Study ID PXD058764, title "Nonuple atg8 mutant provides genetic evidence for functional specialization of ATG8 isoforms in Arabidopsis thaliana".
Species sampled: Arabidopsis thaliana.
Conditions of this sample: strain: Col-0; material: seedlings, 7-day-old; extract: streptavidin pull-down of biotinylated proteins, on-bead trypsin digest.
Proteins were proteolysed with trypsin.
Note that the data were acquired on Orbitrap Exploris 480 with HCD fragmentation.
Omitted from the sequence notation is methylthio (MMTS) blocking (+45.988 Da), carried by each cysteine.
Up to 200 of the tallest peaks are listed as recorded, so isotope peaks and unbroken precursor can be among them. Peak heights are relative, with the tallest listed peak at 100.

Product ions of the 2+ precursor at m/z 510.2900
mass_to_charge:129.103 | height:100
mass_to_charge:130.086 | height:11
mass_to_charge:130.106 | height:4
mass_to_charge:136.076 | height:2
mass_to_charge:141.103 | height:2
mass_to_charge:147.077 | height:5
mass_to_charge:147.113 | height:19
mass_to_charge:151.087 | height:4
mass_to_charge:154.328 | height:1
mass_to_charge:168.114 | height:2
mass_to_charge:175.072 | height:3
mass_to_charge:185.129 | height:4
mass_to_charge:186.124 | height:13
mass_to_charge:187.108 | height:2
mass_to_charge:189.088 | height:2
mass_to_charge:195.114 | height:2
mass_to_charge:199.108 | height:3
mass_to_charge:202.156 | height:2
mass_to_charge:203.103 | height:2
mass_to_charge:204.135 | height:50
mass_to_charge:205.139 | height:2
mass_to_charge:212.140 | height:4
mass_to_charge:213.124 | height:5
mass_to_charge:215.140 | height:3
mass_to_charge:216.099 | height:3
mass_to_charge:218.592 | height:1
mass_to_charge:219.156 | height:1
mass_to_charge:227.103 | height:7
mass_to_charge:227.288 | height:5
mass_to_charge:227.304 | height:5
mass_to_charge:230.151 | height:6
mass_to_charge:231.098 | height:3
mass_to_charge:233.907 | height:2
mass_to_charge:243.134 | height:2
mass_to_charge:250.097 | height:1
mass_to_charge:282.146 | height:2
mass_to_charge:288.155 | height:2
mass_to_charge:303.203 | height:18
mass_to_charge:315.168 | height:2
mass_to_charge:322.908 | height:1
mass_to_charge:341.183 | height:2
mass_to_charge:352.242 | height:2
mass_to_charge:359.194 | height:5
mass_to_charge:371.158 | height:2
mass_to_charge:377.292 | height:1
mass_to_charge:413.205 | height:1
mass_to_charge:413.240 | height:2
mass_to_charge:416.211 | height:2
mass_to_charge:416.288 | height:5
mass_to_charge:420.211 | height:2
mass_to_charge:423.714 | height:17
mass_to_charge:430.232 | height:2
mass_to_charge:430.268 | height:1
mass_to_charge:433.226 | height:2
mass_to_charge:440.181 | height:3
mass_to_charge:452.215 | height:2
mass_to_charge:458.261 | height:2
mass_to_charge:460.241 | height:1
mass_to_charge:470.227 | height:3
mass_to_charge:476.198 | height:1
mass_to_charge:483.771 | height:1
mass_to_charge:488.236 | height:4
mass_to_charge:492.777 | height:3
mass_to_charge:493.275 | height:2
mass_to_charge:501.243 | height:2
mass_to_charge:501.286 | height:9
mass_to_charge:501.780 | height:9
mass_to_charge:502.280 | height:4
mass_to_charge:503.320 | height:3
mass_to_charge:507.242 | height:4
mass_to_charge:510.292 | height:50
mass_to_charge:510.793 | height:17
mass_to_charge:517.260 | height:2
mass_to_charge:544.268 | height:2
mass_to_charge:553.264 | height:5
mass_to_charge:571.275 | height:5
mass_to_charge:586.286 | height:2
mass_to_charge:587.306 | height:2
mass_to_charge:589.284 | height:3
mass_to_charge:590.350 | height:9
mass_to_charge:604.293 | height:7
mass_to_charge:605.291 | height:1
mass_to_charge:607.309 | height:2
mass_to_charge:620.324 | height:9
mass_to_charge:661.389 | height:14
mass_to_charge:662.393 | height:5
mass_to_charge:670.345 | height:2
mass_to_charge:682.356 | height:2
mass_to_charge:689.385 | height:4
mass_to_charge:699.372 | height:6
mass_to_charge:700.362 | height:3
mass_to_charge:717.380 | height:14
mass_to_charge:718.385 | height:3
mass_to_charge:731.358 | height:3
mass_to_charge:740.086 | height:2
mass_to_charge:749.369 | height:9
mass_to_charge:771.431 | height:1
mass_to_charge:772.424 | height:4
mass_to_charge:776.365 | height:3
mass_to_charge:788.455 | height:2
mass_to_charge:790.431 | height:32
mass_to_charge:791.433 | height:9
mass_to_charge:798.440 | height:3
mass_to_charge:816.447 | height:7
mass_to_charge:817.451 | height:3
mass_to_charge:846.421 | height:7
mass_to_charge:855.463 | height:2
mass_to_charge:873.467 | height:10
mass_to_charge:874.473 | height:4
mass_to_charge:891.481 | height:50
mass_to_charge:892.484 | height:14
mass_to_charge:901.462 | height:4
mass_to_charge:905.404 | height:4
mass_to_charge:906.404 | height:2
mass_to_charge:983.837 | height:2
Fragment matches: 147.113 (y(1) +K); 204.135 (y(2) +G); 303.203 (y(3) +V); 416.288 (y(4) +L); 503.320 (y(5) +S); 590.350 (y(6) +S); 661.389 (y(7) +A); 790.431 (y(8) +E); 891.481 (y(9) +T); 230.151 (b(2) +KT); 359.194 (b(3) +E); 430.232 (b(4) +A); 517.260 (b(5) +S); 604.293 (b(6) +S); 717.380 (b(7) +L); 816.447 (b(8) +V); 873.467 (b(9) +G); 129.103 (y(1)-H2O); 130.086 (y(1)-NH3); 186.124 (y(2)-H2O); 187.108 (y(2)-NH3); 772.424 (y(8)-H2O); 212.140 (b(2)-H2O); 213.124 (b(2)-NH3); 341.183 (b(3)-H2O); 413.205 (b(4)-NH3); 586.286 (b(6)-H2O); 699.372 (b(7)-H2O); 798.440 (b(8)-H2O); 855.463 (b(9)-H2O); 202.156 (a(2)); 689.385 (a(7)); 788.455 (a(8)); 501.286 (prec-H2O++); 501.780 (prec-NH3++); 510.292 (prec++); 147.077 (internal SS-CO); 175.072 (internal SS); 203.103 (internal TE-CO); 231.098 (internal TE); 288.155 (internal SSL); 130.106 (y(1)-H2O isotope); 205.139 (y(2) isotope); 502.280 (prec-NH3++ isotope); 510.793 (prec++ isotope); 605.291 (b(6) isotope); 662.393 (y(7) isotope); 718.385 (b(7) isotope); 791.433 (y(8) isotope); 817.451 (b(8) isotope); 874.473 (b(9) isotope); 892.484 (y(9) isotope)
Top hit: KTEASSLVGK
Conf.: 0.99
Alternative assignments: none
Mods: none
Chemical formula: C43H78N12O16
Share of listed intensity explained: 75%
Cleavages seen: 9 of 9
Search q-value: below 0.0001